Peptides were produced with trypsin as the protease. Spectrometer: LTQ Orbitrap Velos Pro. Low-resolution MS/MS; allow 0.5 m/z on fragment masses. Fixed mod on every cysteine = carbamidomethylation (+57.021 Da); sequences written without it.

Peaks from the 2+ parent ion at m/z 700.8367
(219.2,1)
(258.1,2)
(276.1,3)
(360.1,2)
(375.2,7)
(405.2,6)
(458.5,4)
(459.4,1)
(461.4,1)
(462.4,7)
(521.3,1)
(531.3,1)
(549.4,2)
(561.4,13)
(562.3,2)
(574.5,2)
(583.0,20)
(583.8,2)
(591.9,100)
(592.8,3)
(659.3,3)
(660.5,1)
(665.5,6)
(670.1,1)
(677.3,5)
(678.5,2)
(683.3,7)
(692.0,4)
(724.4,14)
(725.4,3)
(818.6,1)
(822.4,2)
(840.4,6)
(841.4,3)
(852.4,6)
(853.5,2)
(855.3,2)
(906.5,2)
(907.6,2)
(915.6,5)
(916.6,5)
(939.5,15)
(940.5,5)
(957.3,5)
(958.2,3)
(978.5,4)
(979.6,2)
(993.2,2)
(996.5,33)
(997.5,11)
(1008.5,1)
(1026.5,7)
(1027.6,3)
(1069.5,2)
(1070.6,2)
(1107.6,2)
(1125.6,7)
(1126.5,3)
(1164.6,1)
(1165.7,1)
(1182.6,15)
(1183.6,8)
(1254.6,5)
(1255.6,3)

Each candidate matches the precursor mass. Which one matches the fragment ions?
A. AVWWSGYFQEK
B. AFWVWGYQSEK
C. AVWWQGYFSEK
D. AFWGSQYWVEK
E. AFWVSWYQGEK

D

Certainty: very high
Peak labels: 591.9 [y(9)^2], 996.5 [y(8)], 583.0 [y(9)-H2O^2], 939.5 [y(7)], 1182.6 [y(9)], 724.4 [y(5)], 561.4 [y(4)], 997.5 [y(8)+i], 1183.6 [y(9)+i], 375.2 [y(3)], 1026.5 [b(8)], 1125.6 [b(9)], 462.4 [b(4)], 840.4 [b(7)], 852.4 [y(6)], 405.2 [b(3)], 665.5 [y(10)^2], 940.5 [y(7)+i], 677.3 [b(6)], 1254.6 [b(10)], 692.0 [precursor-H2O^2], 978.5 [y(8)-H2O], 725.4 [y(5)+i], 276.1 [y(2)], 1255.6 [b(10)+i], 1027.6 [b(8)+i], 1126.5 [b(9)+i], 841.4 [b(7)+i], 659.3 [b(6)-H2O], 853.5 [y(6)+i], 562.3 [y(4)+i], 822.4 [b(7)-H2O], 678.5 [b(6)+i], 979.6 [y(8)-H2O+i], 1107.6 [b(9)-H2O], 219.2 [b(2)], 1008.5 [b(8)-H2O], 1164.6 [y(9)-H2O], 531.3 [b(5)-H2O]